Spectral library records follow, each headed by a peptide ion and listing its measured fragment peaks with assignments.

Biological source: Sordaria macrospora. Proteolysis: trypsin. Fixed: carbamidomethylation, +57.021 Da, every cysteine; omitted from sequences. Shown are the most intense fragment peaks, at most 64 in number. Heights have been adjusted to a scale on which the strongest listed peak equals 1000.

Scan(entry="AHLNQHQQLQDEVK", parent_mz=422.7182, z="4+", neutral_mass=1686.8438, ms2=[(129.07, 56), (129.10, 253, "y1-H2O"), (130.09, 234, "y1-NH3"), (147.11, 426, "y1"), (166.06, 88), (181.11, 137, "a2"), (183.11, 53), (192.08, 178), (197.13, 51), (197.79, 51), (209.10, 744, "b2"), (217.08, 75, "int(DE-CO)"), (227.07, 75, "int(DE-H2O)"), (228.17, 38, "y2-H2O"), (244.09, 28, "int(QD)"), (245.08, 274, "int(DE)"), (246.18, 407, "y2"), (257.13, 58, "int(QQ)"), (266.12, 38, "int(QH)"), (322.19, 193, "b3"), (331.16, 29), (336.84, 29), (337.18, 72), (355.13, 50, "int(QDE-H2O)"), (356.11, 103), (357.21, 245, "y3-H2O"), (373.13, 85, "int(QDE)"), (375.22, 108, "y3"), (379.69, 28), (401.21, 85), (406.69, 39, "b7-NH3²⁺"), (436.23, 46, "b4"), (443.72, 80), (453.26, 40), (454.19, 45), (461.72, 30), (490.25, 601, "y4"), (493.25, 53, "int(HLNQ)"), (508.23, 42, "int(NQHQ)"), (513.26, 29), (527.27, 56, "b9-NH3²⁺"), (564.29, 99, "b5"), (583.28, 38), (600.30, 114, "y5-H2O"), (601.28, 626, "y5-NH3"), (618.31, 199, "y5"), (621.31, 134), (636.28, 71), (638.34, 108), (673.35, 55, "a6"), (701.35, 352, "b6"), (718.37, 198), (732.34, 91), (749.37, 190), (794.37, 36), (829.41, 756, "b7"), (846.43, 632), (862.45, 33), (912.44, 73), (929.47, 262, "a8"), (940.44, 274, "b8-NH3"), (957.46, 1000, "b8"), (1070.55, 121, "b9"), (1087.57, 54)])
Posterior probability: 0.99

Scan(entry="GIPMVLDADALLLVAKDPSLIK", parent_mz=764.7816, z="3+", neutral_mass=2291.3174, ms2=[(159.09, 16), (171.11, 16, "b2"), (185.09, 26, "int(PS)"), (185.16, 19, "int(VL-CO)"), (201.11, 505, "int(PM-CO)"), (213.16, 19, "int(VL)"), (229.10, 651, "int(PM)"), (245.08, 17), (260.20, 105, "y2"), (268.17, 42, "b3"), (298.18, 30, "int(PSL)"), (301.84, 67), (328.17, 304, "int(PMV)"), (329.06, 18), (361.19, 23), (373.14, 45, "int(DADA)"), (411.26, 44, "int(PSLI)"), (413.25, 30), (441.26, 74, "int(IPMV)"), (470.28, 36), (486.22, 51), (514.25, 37), (556.28, 99, "int(PMVLD)"), (557.37, 1000, "y5"), (585.29, 42), (599.30, 135), (627.31, 31), (654.38, 21, "y6-H2O"), (663.64, 24), (672.39, 154, "y6"), (698.36, 33), (708.42, 35), (712.39, 114), (742.34, 93), (748.97, 29), (800.50, 223, "y7"), (811.45, 48), (813.37, 163), (824.49, 95), (841.99, 44), (871.52, 357, "y8"), (872.51, 158), (898.55, 165), (926.46, 226), (938.57, 29, "y18-H2O²⁺"), (939.54, 37), (947.56, 45, "y18²⁺"), (948.06, 154), (970.59, 444, "y9"), (995.53, 82), (1011.55, 32), (1013.59, 42), (1039.54, 159), (1050.64, 28), (1062.10, 29), (1083.67, 469, "y10"), (1125.61, 32), (1196.76, 299, "y11"), (1238.70, 155), (1245.22, 32), (1309.81, 45), (1337.76, 119), (1496.91, 35)])
Posterior probability: 0.99

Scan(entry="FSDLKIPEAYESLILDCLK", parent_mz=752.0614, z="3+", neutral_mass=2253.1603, ms2=[(162.09, 34), (173.13, 57, "int(SL-CO)"), (199.07, 51), (199.18, 59, "int(LI-CO)"), (201.12, 68, "int(SL)"), (207.11, 176, "a2"), (227.10, 102, "int(PE)"), (227.18, 61, "int(LI)"), (235.11, 150, "b2"), (242.19, 37, "y2-H2O"), (260.20, 72, "y2"), (265.12, 33, "int(YE-CO)"), (276.07, 63), (293.11, 92, "int(YE)"), (298.14, 241, "int(PEA)"), (312.16, 27), (314.21, 33, "int(SLI)"), (332.12, 31, "b3-H2O"), (342.20, 24, "int(ILD)"), (350.13, 184, "b3"), (362.13, 79), (389.15, 182, "int(LDC)"), (411.22, 103, "int(IPEA)"), (420.23, 301, "y3"), (425.24, 50), (435.23, 71, "a4"), (461.21, 84, "int(PEAY)"), (463.22, 99, "b4"), (470.30, 48, "int(DLKI)"), (502.24, 71, "int(ILDC)"), (535.25, 546, "y4"), (539.32, 48), (557.33, 59), (590.24, 108, "int(PEAYE)"), (591.32, 89, "b5"), (648.34, 996, "y5"), (659.27, 24), (677.27, 34, "int(PEAYES)"), (682.33, 23), (686.39, 40, "b6-H2O"), (702.37, 28), (703.35, 26), (704.40, 409, "b6"), (761.42, 1000, "y6"), (874.50, 178, "y7"), (888.44, 93), (930.50, 71, "b8"), (931.49, 52), (961.54, 573, "y8"), (983.52, 28, "b9-H2O"), (1001.53, 581, "b9"), (1051.50, 26), (1072.58, 45, "y9-H2O"), (1073.57, 67), (1090.58, 130, "y9"), (1128.55, 27), (1164.59, 180, "b10"), (1253.64, 38, "y10"), (1294.64, 25), (1362.66, 167, "b12-H2O"), (1380.66, 59, "b12"), (1494.73, 33), (1550.76, 45, "y13"), (1551.77, 50, "y13+i")])
Posterior probability: 0.99

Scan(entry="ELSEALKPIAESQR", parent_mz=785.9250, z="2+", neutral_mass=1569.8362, ms2=[(129.10, 79), (175.12, 25, "y1"), (199.07, 23, "int(SE-H2O)"), (201.09, 12, "int(EA)"), (215.14, 57, "a2"), (217.08, 37, "int(SE)"), (225.12, 13, "b2-H2O"), (242.19, 30, "int(LK)"), (243.13, 38, "b2"), (270.11, 13, "int(SEA-H2O)"), (288.12, 118, "int(SEA)"), (312.15, 37, "b3-H2O"), (314.17, 22, "int(EAL)"), (330.17, 20, "b3"), (383.19, 16), (390.21, 49, "y3"), (401.20, 42, "int(LSEA)"), (417.16, 24), (423.19, 33), (441.20, 50, "b4-H2O"), (459.21, 29, "b4"), (464.76, 21, "y8²⁺"), (485.22, 18), (494.22, 29), (502.25, 28, "a5"), (512.23, 113, "b5-H2O"), (519.25, 14, "y4"), (530.24, 111, "b5"), (590.29, 42, "y5"), (598.31, 19), (615.33, 21, "a6"), (621.34, 20, "y11²⁺"), (625.32, 33, "b6-H2O"), (643.33, 39, "b6"), (664.86, 75, "y12²⁺"), (703.37, 19, "y6"), (721.40, 25, "y13²⁺"), (776.92, 135, "prec-H2O²⁺"), (783.40, 27, "y7-NH3"), (800.42, 1000, "y7"), (911.48, 12), (928.52, 310, "y8"), (1041.60, 192, "y9"), (1112.64, 123, "y10"), (1241.68, 32, "y11"), (1328.71, 78, "y12")])
Posterior probability: 0.99

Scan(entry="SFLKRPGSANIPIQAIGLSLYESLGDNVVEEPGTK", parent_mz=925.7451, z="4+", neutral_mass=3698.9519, ms2=[(256.13, 60, "int(PGT)"), (293.11, 64, "int(YE)"), (305.18, 34, "y3"), (339.20, 110, "int(PIQ)"), (362.14, 67), (384.22, 58, "y4-H2O"), (402.23, 1000, "y4"), (410.24, 81, "int(PIQA)"), (430.22, 61), (513.27, 127, "y5-H2O"), (523.32, 52, "int(PIQAI)"), (531.28, 157, "y5"), (565.66, 43), (584.67, 50), (644.29, 65), (660.32, 286, "y6"), (759.39, 521, "y7"), (791.45, 111), (847.99, 34), (858.45, 60, "y8"), (876.01, 102, "b17²⁺"), (932.52, 63), (933.04, 87), (972.50, 84, "y9"), (976.05, 72, "b19²⁺"), (976.57, 107), (991.42, 39), (1023.59, 40, "b20-H2O²⁺"), (1032.58, 60, "b20²⁺"), (1087.53, 183, "y10"), (1115.12, 62), (1120.56, 97), (1121.07, 76), (1126.53, 48, "y11-H2O"), (1127.52, 67, "y11-NH3"), (1143.65, 134, "a11"), (1144.54, 773, "y11"), (1146.53, 89), (1171.66, 380, "b11"), (1232.58, 33), (1248.62, 31), (1257.62, 121, "y12"), (1344.67, 102, "y13"), (1345.66, 114, "y13+i"), (1365.71, 38), (1381.77, 30), (1381.79, 66, "b13"), (1429.64, 51), (1473.68, 113, "y14"), (1509.85, 219, "b14"), (1580.89, 698, "b15"), (1637.78, 61), (1665.96, 33, "a16"), (1693.97, 282, "b16"), (1750.99, 65, "b17"), (1751.99, 277), (1933.10, 431, "b19-H2O"), (2046.20, 151, "b20-H2O"), (2064.20, 288, "b20"), (2227.24, 104, "b21"), (2356.28, 132, "b22"), (2425.31, 285, "b23-H2O"), (2443.30, 130, "b23"), (2842.47, 118, "b27")])
Posterior probability: 0.99